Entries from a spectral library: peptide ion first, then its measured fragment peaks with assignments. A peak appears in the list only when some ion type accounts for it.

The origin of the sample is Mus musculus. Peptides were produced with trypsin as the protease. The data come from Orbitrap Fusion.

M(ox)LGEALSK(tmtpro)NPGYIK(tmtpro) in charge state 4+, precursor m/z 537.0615
136.076;4453 = immonium Y
155.082;1910 = internal-PG
187.072;355 = internal-GE
212.104;466 = internal-NP
233.133;3635 = a2
261.128;2159 = b2
305.216;2827 = cleaved tag
318.147;1517 = b3
441.277;574 = y5²⁺
451.322;10000 = y1
454.232;877 = b5-CH4SO
490.235;428 = a5
502.333;1627 = internal-SK(tmtpro)-H2O
518.230;1757 = b5
520.343;911 = internal-SK(tmtpro)
547.355;1033 = internal-K(tmtpro)N
564.406;5825 = y2
566.823;483 = b8-H2O²⁺
575.830;492 = b8²⁺
633.427;497 = internal-LSK(tmtpro)
634.387;2344 = internal-SK(tmtpro)N
700.330;512 = b7-H2O
727.470;1533 = y3
747.471;847 = internal-LSK(tmtpro)N
784.490;699 = y4
881.549;518 = y5
Reliability: high

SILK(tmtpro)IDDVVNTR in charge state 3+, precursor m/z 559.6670
158.093;167 = y1-NH3
173.129;10000 = a2
175.119;894 = y1
199.145;164 = internal-VV
201.124;4102 = b2
215.103;204 = internal-DV
216.099;224 = internal-NT
229.119;188 = internal-ID
231.062;323 = internal-DD
259.141;461 = y2-NH3
276.167;378 = y2
305.216;3254 = cleaved tag
314.209;423 = b3
330.131;660 = internal-DDV
344.146;297 = internal-IDD
373.185;684 = y3-NH3
390.211;518 = y3
429.200;228 = internal-DDVV
472.254;282 = y4-NH3
489.280;1470 = y4
518.401;370 = internal-LK(tmtpro)-CO
546.395;2461 = internal-LK(tmtpro)
588.348;3694 = y5
659.480;327 = internal-ILK(tmtpro)
661.422;546 = internal-K(tmtpro)ID
682.399;1221 = y9²⁺
686.349;267 = y6-NH3
703.375;3674 = y6
738.942;490 = y10²⁺
746.512;890 = b4
774.507;470 = internal-LK(tmtpro)ID
776.448;423 = internal-K(tmtpro)IDD
800.393;248 = y7-H2O
801.375;289 = y7-NH3
818.402;5005 = y7
913.476;179 = y8-H2O
931.486;2590 = y8
Reliability: high

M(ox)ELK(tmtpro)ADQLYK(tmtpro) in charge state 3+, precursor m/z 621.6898
136.076;1287 = immonium Y
187.072;627 = internal-AD
213.088;1191 = b2-CH4SO
244.094;1568 = internal-DQ
249.091;3390 = a2
259.076;2104 = b2-H2O
277.086;4224 = b2
305.215;7903 = cleaved tag
315.131;726 = internal-ADQ
326.172;2008 = b3-CH4SO
372.161;500 = b3-H2O
390.171;2402 = b3
411.741;900 = b4²⁺
451.321;8615 = y1
504.348;1023 = internal-K(tmtpro)A
546.395;1665 = internal-LK(tmtpro)
614.385;10000 = y2
617.431;451 = internal-LK(tmtpro)A
619.375;2693 = internal-K(tmtpro)AD
657.427;620 = internal-ELK(tmtpro)-H2O
675.437;853 = internal-ELK(tmtpro)
727.469;3034 = y3
732.459;1528 = internal-LK(tmtpro)AD
737.452;359 = y7²⁺
747.434;967 = internal-K(tmtpro)ADQ
758.474;645 = b4-CH4SO
822.472;528 = b4
838.501;1341 = y4-NH3
855.527;726 = y4
944.537;614 = b6-CH4SO
970.555;693 = y5
1041.591;460 = y6
Reliability: high

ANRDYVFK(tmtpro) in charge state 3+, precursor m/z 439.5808
120.081;10000 = immonium F
136.076;2942 = immonium Y
186.088;322 = b2
272.136;226 = internal-RD
305.215;1499 = cleaved tag
314.194;258 = a3
325.162;357 = b3-NH3
342.189;858 = b3
386.180;399 = internal-NRD
451.322;7837 = y1
457.217;7832 = b4
549.243;212 = internal-NRDY
592.286;5356 = a5
598.390;3186 = y2
603.255;225 = b5-NH3
620.280;4583 = b5
691.354;3936 = a6
719.350;757 = b6
Reliability: high